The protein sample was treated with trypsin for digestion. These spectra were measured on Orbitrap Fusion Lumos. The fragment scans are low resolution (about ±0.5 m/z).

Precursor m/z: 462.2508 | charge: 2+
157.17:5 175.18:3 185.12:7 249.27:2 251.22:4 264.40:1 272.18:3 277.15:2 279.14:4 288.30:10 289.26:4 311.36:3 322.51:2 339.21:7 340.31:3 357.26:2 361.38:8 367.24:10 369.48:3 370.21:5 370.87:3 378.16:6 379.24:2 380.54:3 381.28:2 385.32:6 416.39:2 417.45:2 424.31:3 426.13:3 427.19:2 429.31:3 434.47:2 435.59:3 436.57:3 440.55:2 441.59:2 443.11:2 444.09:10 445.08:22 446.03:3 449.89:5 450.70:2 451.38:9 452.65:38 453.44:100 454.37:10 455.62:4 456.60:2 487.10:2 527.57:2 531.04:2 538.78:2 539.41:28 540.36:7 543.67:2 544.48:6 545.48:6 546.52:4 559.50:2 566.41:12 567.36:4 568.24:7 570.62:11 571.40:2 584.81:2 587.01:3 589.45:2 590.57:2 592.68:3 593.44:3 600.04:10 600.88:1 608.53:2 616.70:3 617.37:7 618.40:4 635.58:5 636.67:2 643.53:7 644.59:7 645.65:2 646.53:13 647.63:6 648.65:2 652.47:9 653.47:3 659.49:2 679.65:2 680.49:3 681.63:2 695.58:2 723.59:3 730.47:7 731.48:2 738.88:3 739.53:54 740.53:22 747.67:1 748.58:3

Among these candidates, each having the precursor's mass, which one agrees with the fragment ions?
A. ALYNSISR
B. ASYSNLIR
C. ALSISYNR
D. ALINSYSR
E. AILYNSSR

C, namely ALSISYNR. Matching b and y ions: 6 for A, 5 for B, 12 for C, 5 for D and 5 for E.

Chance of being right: 0.99
Fragment ions:
175.18: y(1)
539.41: y(4)
652.47: y(5)
739.53: y(6)
385.32: b(4)
453.44: prec-H2O²⁺
540.36: y(4) isotope
653.47: y(5) isotope
740.53: y(6) isotope